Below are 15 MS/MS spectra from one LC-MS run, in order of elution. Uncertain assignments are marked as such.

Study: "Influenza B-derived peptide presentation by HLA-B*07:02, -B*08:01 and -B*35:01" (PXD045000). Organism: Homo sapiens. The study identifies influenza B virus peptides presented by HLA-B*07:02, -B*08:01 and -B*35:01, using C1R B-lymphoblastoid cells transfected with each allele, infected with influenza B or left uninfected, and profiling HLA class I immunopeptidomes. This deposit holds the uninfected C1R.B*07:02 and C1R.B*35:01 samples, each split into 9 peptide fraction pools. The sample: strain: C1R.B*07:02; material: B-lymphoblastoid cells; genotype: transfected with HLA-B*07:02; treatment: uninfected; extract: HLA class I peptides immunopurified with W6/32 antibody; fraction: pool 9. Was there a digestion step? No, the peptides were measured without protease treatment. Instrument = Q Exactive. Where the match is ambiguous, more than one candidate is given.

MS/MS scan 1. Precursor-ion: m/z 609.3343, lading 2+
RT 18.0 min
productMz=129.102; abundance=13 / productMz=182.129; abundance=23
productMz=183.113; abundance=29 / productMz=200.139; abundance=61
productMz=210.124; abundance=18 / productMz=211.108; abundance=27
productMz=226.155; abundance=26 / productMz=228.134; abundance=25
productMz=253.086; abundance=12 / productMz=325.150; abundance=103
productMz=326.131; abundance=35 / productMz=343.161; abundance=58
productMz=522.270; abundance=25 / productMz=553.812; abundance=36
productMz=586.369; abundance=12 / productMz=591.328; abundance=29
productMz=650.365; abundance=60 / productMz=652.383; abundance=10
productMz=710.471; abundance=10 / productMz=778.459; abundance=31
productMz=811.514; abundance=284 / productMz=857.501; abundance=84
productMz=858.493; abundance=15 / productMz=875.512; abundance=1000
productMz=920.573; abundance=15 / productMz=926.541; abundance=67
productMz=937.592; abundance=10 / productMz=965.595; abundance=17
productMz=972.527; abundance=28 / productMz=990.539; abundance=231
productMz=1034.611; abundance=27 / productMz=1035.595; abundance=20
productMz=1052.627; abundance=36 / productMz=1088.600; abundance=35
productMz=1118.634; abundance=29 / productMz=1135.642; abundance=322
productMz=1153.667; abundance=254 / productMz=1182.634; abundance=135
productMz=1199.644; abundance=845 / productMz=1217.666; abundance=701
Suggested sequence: QVDPKKRISM(ox) (very likely, 90%)
Explained peaks:
a2+	200.139
b2-H2O+	210.124
b2-NH3+	211.108
b2+	228.134
y2+	253.086
b3-H2O+	325.150
b3-NH3+	326.131
b3+	343.161
y4+	522.270
y5-CH4SO+	586.369
y5+	650.365
int. PKKRIS	710.471
y6+	778.459
y7-CH4SO+	811.514
y7-H2O+	857.501
y7-NH3+	858.493
y7+	875.512
y8-CH4SO+	926.541
a8+	937.592
b8+	965.595
y8-H2O+	972.527
y8+	990.539
b9-H2O+	1034.611
b9-NH3+	1035.595
b9+	1052.627
p+	1217.666

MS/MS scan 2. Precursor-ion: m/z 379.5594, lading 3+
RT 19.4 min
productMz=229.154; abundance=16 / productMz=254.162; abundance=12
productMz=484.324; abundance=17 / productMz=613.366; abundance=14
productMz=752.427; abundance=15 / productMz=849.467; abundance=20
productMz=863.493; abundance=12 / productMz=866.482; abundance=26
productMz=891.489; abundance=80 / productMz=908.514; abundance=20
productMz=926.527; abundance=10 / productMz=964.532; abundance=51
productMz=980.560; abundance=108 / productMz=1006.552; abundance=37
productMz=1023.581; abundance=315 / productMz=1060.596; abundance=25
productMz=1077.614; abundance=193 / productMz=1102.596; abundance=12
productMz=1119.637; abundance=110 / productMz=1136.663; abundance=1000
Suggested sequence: RPNREVRPL (very likely, 90%)
Explained peaks:
y2+	229.154
b2+	254.162
y4+	484.324
y5+	613.366
b6+	752.427
y7-NH3+	866.482
b7-NH3+	891.489
b7+	908.514
y8+	980.560
p+	1136.663

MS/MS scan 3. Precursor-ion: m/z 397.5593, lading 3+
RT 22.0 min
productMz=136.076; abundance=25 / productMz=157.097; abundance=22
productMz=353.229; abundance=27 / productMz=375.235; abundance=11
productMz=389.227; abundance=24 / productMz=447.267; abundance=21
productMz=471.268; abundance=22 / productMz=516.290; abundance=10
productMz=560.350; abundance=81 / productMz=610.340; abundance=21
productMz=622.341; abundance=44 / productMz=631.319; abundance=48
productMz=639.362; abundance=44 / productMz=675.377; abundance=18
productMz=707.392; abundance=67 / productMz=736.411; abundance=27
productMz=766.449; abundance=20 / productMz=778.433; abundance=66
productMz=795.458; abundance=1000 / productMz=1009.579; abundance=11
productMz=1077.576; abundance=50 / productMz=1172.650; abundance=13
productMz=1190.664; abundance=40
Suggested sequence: RPVYDGKRSL (very likely, 90%)
Explained peaks:
imm Y	136.076
b3+	353.229
y3+	375.235
b4+	516.290
y5+	560.350
b5+	631.319
y6+	675.377
p+	1190.664

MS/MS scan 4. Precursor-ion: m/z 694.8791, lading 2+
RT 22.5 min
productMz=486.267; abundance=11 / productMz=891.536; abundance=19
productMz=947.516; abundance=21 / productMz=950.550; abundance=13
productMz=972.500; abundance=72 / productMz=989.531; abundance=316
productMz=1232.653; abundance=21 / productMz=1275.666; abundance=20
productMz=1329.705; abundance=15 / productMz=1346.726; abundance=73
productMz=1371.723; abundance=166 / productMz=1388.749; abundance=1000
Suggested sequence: RPRGPRGPDPNGL (toss-up, 60%); alternatively something else (toss-up, 40%)
Explained peaks:
b9-H2O++	486.267
b9-NH3+	972.500
b9+	989.531
y12+	1232.653
p+	1388.749

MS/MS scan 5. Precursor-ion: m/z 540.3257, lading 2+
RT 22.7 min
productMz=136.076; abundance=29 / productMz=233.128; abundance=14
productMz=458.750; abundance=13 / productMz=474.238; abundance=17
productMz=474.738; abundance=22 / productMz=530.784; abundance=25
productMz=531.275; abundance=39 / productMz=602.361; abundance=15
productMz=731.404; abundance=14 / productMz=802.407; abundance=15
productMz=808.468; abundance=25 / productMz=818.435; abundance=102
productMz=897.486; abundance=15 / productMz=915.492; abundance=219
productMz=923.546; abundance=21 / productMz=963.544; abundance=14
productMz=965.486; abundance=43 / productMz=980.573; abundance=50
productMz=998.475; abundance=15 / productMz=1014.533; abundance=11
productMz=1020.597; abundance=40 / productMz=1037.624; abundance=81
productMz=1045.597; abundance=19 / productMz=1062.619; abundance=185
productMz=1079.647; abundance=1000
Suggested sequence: RPELRRPGV (toss-up, 60%); alternatively something else (toss-up, 40%)
Explained peaks:
y7-H2O+	808.468
y8+	923.546
p+	1079.647

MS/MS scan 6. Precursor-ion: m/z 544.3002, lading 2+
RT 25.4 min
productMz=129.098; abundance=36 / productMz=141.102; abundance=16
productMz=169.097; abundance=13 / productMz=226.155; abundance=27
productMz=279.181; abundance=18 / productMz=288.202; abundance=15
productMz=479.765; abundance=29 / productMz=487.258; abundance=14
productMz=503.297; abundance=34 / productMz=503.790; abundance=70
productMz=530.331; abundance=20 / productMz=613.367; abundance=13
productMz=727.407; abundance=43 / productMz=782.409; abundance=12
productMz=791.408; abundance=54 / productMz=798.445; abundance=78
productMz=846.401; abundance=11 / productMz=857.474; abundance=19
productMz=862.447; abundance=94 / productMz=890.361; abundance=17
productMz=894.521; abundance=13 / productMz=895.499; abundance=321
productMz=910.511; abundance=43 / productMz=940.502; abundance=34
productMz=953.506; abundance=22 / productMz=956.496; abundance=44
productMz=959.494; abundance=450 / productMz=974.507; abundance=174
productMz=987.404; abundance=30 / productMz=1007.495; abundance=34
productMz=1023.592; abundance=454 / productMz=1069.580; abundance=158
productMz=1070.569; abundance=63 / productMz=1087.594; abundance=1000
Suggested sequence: KPANM(ox)LERL (near certain, 99%)
Explained peaks:
b2+	226.155
b3-H2O+	279.181
y2+	288.202
y4+	530.331
y5-CH4SO+	613.367
y6-CH4SO+	727.407
y6+	791.408
y7-CH4SO+	798.445
y7+	862.447
y8-CH4SO+	895.499
b8+	956.496
y8+	959.494
p+	1087.594

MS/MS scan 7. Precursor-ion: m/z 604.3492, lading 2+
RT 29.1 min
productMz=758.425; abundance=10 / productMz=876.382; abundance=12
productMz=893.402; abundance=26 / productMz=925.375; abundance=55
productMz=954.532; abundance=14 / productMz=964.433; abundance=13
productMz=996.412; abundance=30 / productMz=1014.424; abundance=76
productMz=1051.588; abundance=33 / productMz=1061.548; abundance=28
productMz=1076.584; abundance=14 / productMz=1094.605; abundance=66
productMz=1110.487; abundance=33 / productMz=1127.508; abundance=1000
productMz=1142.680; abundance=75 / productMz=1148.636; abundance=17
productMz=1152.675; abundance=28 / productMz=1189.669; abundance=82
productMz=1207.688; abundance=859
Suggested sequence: RPHSSLRELL (very likely, 90%)
Explained peaks:
y8+	954.532
y9+	1051.588
b9+	1076.584
p+	1207.688

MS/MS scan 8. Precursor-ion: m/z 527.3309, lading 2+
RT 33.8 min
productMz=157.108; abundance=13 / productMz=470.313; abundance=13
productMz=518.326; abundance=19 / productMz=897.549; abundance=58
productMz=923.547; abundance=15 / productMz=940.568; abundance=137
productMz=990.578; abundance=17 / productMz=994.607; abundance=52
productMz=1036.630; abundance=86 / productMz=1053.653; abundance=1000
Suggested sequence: RPALRALGSL (toss-up, 60%); alternatively something else (toss-up, 40%)
Explained peaks:
p-H2O++	518.326
y9+	897.549
p+	1053.653

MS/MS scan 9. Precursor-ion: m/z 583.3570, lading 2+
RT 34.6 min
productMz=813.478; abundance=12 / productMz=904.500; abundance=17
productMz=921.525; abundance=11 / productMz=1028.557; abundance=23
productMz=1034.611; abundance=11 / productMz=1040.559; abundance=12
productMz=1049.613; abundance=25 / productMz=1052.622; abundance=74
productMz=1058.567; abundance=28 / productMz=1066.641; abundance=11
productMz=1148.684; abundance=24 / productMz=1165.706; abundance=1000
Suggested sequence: VPRSPVRELL (very likely, 90%)
Explained peaks:
y7+	813.478
b8-NH3+	904.500
b8+	921.525
b9+	1034.611
y9-NH3+	1049.613
y9+	1066.641
p+	1165.706

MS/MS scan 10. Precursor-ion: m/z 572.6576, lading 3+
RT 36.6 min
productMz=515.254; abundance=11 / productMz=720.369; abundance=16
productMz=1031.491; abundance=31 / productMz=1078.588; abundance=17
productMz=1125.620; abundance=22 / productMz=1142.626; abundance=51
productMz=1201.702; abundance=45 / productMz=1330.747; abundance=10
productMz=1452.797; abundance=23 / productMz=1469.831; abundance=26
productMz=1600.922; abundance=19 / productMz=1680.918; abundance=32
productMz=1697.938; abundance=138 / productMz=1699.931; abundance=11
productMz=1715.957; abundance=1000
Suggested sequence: QTRELRVLYGPRLD (very likely, 90%)
Explained peaks:
b4+	515.254
y6+	720.369
b9-NH3+	1142.626
y10+	1201.702
y11+	1330.747
b12-NH3+	1452.797
b12+	1469.831
p+	1715.957

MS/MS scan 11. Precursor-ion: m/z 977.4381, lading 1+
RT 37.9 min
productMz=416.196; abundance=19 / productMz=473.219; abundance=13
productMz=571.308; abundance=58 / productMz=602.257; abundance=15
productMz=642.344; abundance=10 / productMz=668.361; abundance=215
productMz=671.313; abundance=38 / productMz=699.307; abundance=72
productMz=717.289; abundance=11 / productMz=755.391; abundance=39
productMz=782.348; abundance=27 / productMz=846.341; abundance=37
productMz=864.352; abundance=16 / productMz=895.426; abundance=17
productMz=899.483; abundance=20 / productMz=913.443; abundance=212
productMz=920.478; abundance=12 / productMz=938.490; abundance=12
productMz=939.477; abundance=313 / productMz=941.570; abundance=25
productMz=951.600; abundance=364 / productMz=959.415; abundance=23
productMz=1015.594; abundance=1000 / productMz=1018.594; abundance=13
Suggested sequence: IFDEGHM(ox)L (very likely, 90%)
Explained peaks:
y3+	416.196
y4+	473.219
y5+	602.257
a6+	671.313
b6+	699.307
y6+	717.289
b7-CH4SO+	782.348
b7+	846.341
y7+	864.352
p-CH4SO+	913.443

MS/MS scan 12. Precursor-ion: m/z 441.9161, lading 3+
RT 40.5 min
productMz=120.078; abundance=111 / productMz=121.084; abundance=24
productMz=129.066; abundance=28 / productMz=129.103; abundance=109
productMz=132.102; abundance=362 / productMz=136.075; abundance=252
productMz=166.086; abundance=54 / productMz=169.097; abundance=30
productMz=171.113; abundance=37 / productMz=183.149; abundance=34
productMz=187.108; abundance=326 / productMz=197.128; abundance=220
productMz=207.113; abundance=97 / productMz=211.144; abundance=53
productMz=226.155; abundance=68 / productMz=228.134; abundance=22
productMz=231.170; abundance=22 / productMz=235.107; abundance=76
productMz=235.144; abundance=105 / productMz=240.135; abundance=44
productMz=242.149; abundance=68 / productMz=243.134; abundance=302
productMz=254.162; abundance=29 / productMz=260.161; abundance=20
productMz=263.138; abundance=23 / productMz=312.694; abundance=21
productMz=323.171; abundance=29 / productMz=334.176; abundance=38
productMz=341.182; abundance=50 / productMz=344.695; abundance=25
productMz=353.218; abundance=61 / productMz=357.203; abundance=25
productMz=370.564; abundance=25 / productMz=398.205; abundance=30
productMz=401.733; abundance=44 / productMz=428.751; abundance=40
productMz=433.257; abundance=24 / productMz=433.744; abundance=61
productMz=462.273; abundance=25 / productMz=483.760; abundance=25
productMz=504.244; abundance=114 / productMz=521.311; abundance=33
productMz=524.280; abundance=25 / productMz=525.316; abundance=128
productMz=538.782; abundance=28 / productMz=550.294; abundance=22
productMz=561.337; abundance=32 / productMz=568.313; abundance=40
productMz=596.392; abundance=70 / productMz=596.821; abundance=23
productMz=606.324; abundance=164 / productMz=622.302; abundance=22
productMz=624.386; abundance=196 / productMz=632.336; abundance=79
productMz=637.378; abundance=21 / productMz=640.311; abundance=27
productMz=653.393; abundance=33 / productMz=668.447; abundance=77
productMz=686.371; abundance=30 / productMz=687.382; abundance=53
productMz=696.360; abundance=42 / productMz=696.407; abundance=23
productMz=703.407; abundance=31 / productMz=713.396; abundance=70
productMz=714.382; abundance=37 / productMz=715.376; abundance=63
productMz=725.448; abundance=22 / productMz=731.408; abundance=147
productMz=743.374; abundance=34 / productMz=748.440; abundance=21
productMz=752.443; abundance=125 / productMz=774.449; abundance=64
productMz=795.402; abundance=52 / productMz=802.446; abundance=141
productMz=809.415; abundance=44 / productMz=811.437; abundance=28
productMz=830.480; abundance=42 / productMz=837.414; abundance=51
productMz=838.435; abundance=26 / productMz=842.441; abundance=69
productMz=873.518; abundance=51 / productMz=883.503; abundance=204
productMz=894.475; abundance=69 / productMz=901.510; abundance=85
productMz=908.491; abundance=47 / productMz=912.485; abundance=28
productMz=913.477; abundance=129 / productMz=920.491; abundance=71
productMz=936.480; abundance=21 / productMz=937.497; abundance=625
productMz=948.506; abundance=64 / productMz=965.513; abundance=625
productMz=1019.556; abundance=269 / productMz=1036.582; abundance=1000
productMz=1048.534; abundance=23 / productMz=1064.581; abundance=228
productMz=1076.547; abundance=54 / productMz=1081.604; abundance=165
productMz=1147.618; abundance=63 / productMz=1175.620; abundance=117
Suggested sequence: KPDYKVAYVQL (near certain, 99%)
Explained peaks:
y1+	132.102
imm Y	136.075
b2+	226.155
y2-H2O+	242.149
y2-NH3+	243.134
y2+	260.161
b3-H2O+	323.171
int. VAY	334.176
b3+	341.182
b6-H2O++	357.203
int. YKVA	462.273
b4+	504.244
b9-NH3++	524.280
b10++	596.821
b5+	632.336
b6-H2O+	713.396
b6-NH3+	714.382
b6+	731.408
a7+	774.449
b7+	802.446
b8+	965.513
a9+	1036.582
b9+	1064.581
b10-NH3+	1175.620

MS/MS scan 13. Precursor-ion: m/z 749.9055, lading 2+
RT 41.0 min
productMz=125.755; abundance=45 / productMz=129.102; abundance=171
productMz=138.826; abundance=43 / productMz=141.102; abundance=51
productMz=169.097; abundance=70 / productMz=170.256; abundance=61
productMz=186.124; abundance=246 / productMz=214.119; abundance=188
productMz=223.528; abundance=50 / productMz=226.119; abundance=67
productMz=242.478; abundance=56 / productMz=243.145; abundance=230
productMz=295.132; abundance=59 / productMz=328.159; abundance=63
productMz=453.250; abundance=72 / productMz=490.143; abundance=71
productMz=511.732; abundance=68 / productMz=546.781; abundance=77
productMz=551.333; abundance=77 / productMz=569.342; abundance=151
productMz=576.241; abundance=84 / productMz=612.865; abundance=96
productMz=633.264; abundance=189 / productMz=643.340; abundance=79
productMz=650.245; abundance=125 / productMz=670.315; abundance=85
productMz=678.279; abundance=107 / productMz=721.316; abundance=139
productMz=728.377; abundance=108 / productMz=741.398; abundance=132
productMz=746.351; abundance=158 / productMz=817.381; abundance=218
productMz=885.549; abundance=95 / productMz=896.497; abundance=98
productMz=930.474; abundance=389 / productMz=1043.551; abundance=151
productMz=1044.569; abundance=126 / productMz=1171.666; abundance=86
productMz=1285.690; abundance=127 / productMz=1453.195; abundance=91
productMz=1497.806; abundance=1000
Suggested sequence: NVNKIIALGHSGFE (near certain, 99%)
Explained peaks:
a2+	186.124
b2+	214.119
int. NK	243.145
y2+	295.132
b3+	328.159
b5-H2O+	551.333
b5+	569.342
y5+	576.241
y6+	633.264
y12++	643.340
p-NH3++	741.398
y7+	746.351
y8+	817.381
y9+	930.474
y10+	1043.551
y11+	1171.666
y12+	1285.690

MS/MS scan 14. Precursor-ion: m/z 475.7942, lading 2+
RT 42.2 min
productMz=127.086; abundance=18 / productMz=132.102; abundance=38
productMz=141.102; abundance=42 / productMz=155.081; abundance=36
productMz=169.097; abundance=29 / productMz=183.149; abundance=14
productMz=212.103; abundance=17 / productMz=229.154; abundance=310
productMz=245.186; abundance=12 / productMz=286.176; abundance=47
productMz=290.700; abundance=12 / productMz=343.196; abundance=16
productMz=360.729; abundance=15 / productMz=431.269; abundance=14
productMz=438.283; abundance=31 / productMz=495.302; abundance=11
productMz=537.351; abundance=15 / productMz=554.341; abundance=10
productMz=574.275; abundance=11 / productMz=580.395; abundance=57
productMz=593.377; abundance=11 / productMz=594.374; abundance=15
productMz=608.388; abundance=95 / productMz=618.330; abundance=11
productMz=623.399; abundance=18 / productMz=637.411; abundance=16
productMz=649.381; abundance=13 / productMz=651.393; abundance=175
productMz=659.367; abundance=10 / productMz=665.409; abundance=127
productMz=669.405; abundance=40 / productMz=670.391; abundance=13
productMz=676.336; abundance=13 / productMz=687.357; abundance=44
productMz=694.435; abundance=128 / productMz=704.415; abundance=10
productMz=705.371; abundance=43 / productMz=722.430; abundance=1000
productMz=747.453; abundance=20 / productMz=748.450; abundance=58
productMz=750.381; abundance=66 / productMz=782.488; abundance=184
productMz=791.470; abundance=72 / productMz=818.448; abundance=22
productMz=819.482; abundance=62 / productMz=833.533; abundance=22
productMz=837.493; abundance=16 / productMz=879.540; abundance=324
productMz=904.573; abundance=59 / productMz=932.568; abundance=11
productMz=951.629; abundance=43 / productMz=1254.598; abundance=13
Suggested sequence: APLRGLGGPL (near certain, 99%)
Explained peaks:
int. GP-CO	127.086
y1+	132.102
a2+	141.102
int. GP	155.081
b2+	169.097
int. GGP	212.103
y2+	229.154
y3+	286.176
y4+	343.196
b4+	438.283
b5+	495.302
int. PLRGL	537.351
a6+	580.395
int. PLRGLG	594.374
b6+	608.388
a7+	637.411
b7+	665.409
y7+	669.405
a8+	694.435
b8-H2O+	704.415
b8+	722.430
y8+	782.488
b9+	819.482
y9+	879.540

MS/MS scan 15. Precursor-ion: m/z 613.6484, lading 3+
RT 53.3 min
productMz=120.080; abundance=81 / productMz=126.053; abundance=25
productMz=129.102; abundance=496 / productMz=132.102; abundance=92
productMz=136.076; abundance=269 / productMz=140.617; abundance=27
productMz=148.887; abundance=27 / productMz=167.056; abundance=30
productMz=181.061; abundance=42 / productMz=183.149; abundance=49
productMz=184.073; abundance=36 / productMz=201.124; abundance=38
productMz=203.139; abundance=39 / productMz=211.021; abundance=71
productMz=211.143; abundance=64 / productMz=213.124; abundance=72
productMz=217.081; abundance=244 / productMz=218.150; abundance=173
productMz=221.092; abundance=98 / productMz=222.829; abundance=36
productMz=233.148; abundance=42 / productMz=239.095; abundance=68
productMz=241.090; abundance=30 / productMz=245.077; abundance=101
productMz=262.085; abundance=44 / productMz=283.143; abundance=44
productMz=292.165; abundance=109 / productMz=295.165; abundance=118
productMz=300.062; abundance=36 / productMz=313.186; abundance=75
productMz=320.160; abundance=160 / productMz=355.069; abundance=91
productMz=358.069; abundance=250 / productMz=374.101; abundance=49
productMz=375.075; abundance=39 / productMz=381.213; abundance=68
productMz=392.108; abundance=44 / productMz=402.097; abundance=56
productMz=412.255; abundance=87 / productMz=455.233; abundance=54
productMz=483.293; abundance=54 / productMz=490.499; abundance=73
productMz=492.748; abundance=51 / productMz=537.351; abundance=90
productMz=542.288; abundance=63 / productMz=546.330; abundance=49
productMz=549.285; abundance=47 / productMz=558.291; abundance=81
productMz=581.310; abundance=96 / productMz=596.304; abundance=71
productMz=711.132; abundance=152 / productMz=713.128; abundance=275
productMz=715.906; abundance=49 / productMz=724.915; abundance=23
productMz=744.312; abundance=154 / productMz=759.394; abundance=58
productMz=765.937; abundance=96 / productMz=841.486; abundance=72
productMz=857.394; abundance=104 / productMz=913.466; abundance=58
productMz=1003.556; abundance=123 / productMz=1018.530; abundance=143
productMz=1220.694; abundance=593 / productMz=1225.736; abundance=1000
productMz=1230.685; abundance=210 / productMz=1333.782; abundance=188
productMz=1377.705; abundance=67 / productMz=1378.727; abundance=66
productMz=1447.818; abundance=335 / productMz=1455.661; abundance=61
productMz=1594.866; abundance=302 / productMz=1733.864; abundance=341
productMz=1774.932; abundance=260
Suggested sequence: DEM(ox)NIEIIRNTLYKA (near certain, 99%)
Explained peaks:
imm Y	136.076
y2-NH3+	201.124
a2+	217.081
y2+	218.150
b2+	245.077
b3-H2O+	374.101
y3+	381.213
b3+	392.108
y9++	546.330
y12-NH3++	715.906
y10+	1220.694
y11+	1333.782
y12+	1447.818
y13+	1594.866